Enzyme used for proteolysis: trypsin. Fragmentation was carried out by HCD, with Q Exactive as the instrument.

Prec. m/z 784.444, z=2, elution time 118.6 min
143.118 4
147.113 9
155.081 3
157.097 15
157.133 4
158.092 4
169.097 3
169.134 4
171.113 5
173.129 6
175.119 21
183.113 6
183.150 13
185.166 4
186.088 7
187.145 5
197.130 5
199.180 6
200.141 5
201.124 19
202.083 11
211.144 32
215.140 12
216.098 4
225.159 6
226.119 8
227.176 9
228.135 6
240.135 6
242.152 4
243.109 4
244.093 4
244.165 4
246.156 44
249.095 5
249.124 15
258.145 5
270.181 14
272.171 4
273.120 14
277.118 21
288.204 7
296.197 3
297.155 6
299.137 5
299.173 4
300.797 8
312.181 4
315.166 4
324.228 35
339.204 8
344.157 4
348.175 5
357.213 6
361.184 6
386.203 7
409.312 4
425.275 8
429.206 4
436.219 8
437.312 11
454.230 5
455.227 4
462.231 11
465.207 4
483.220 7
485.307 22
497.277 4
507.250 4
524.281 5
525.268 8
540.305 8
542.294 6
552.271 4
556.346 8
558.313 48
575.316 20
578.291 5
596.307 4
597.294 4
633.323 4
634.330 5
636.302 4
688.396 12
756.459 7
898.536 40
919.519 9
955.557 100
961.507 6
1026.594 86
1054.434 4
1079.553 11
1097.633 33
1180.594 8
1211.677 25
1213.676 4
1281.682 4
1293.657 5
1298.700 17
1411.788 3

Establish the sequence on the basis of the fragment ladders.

Precursor m/z 784.444, charge 2+, neutral mass 1566.873 Da.

Here is the y series, read from the C-terminus and starting from water plus a proton (19.018):
y1 175.119: +156.101 = R
y2 246.156: +71.037 = A
y3 361.184: +115.028 = D
y4 462.231: +101.047 = T
y5 575.316: +113.085 = L/I
y6 688.396: +113.080 = L/I
y8 898.536: +210.140 = a gap consistent with L/I + P
y9 955.557: +57.021 = G
y10 1026.594: +71.037 = A
y11 1097.633: +71.039 = A
y12 1211.677: +114.044 = N
y13 1298.700: +87.023 = S
y14 1411.788: +113.088 = L/I
From the last y ion to the whole peptide (MH+): 156.09 = a gap consistent with R, or G + V

b series, N-terminal end first, starting from the mass of a proton (1.007):
b 157.097: +156.090 = a gap consistent with R, or G + V
b 270.181: +113.084 = L/I
b 357.213: +87.032 = S
b 542.294: +185.081 = a gap consistent with A + N, or G + Q

From these steps alone: [156.090]LSNAAG[210.140]LLTDAR. Leu and Ile weigh the same, so both are written L.

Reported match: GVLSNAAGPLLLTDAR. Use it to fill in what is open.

156.090 = GV (calculated 156.090)
210.140 = PL (calculated 210.137)
Total: 1566.873 Da calculated, 1566.873 Da from the precursor.

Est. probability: 99%
Fragment annotation:
155.081  int GP
157.097  b2
158.092  y1-NH3
173.129  int LS-CO
175.119  y1
183.113  int LS-H2O
183.150  int PL-CO
186.088  int NA
187.145  int LT-CO
197.130  int LT-H2O
199.180  int LL-CO
201.124  int LS
202.083  int SN
211.144  int PL
215.140  int LT
226.119  int AGP
227.176  int LL
246.156  y2
270.181  b3
273.120  int SNA
297.155  int AAGP
315.166  int LSN
324.228  int PLL
339.204  b4-H2O
344.157  y3-NH3
357.213  b4
361.184  y3
386.203  int LSNA
437.312  int PLLL
454.230  b5-NH3
462.231  y4
524.281  b6-H2O
525.268  b6-NH3
542.294  b6
575.316  y5
596.307  b7-NH3
688.396  y6
898.536  y8
955.557  y9
1026.594  y10
1097.633  y11
1211.677  y12
1281.682  y13-NH3
1298.700  y13
1411.788  y14
Probably mixed in: FELTC[Carbamidomethyl]YSLAPQIK (2+), giving y1 147.113, b2 277.118, y4 485.307, y5 556.346, y7 756.459, y9 1079.553